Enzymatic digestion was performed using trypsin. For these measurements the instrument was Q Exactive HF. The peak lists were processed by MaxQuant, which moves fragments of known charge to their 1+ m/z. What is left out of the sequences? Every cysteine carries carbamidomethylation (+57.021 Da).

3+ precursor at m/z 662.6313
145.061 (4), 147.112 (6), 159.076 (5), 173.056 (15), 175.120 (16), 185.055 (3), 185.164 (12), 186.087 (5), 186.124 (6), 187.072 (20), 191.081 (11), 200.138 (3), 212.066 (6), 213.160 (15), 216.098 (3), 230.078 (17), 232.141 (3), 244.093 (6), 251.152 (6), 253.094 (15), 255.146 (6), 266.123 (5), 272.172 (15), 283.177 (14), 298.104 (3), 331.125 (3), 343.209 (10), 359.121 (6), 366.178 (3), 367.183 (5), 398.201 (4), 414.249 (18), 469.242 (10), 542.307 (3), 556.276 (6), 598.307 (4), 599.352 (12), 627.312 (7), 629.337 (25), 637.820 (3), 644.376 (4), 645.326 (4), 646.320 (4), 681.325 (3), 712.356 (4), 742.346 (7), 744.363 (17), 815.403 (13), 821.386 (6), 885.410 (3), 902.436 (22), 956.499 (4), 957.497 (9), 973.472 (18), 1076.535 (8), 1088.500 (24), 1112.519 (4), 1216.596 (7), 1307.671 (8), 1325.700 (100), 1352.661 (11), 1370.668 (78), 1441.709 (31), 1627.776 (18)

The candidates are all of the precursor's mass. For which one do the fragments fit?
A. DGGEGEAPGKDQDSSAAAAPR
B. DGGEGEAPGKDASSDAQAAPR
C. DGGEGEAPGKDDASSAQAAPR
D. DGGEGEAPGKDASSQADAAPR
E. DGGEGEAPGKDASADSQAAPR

Candidate E. The matched b and y ions number 13 for A, 16 for B, 14 for C, 15 for D and 18 for E.

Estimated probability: 99%
Fragment assignments: 1370.668 = y14 | 1441.709 = y15 | 629.337 = y6 | 1088.500 = y11 | 902.436 = y9 | 187.072 = internal GE | 414.249 = y4 | 1627.776 = y17 | 973.472 = y10 | 744.363 = y7 | 230.078 = b3 | 175.120 = y1 | 173.056 = b2 | 272.172 = y2 | 283.177 = internal PGK | 815.403 = y8 | 1352.661 = y14-H2O | 343.209 = y3 | 469.242 = internal PGKDA | 1216.596 = y12 | 255.146 = y2-NH3 | 212.066 = b3-H2O | 244.093 = internal GGE | 359.121 = b4 | 556.276 = internal PGKDAS | 186.124 = internal GK | 159.076 = internal AS | 712.356 = y15-H2O++ | 145.061 = a2 | 885.410 = y9-NH3 | 542.307 = y5 | 216.098 = internal SQ | 331.125 = a4